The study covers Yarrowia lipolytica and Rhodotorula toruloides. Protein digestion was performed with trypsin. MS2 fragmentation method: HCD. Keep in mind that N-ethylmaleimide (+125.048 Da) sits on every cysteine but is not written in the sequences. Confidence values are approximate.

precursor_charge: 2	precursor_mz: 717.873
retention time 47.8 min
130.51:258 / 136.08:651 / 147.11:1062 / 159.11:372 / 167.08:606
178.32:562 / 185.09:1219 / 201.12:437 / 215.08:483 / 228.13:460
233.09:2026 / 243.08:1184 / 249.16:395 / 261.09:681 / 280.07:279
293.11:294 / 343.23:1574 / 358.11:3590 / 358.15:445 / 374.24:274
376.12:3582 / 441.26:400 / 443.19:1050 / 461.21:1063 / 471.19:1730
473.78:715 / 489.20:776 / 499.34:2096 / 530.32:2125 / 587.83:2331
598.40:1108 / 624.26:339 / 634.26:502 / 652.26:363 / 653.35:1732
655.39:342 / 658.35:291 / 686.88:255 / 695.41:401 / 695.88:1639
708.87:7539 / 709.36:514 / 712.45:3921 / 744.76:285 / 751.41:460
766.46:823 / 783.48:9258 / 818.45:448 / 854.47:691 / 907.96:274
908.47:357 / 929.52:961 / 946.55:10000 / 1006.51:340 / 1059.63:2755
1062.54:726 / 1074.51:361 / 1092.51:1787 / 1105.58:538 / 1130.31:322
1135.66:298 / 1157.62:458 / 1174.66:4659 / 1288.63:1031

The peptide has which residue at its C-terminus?
K (lysine).

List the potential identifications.
  EMDLYANVRPVK (99%)

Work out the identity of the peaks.
946.55	y8
783.48	y7
708.87	parent-H2O²⁺
1174.66	y10
712.45	y6
358.11	b3-H2O
376.12	b3
1059.63	y9
587.83	y10²⁺
530.32	y9²⁺
499.34	y4
233.09	a2
1092.51	b9
653.35	y11²⁺
471.19	b4-H2O
343.23	y3
243.08	b2-H2O
598.40	y5
461.21	a4
147.11	y1
1288.63	b11
929.52	y8-NH3
766.46	y7-NH3
489.20	b4
473.78	y8²⁺
261.09	b2
136.08	imm. Y
709.36	parent-NH3²⁺
634.26	b5-H2O
1157.62	y10-NH3
652.26	b5
1074.51	b9-H2O

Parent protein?
Homoisocitrate dehydrogenase (Rt10032_c02g1223, A0A511KBA0, Rhodotorula toruloides), residues 108 to 119; the same sequence is also encoded elsewhere (other genes: 2).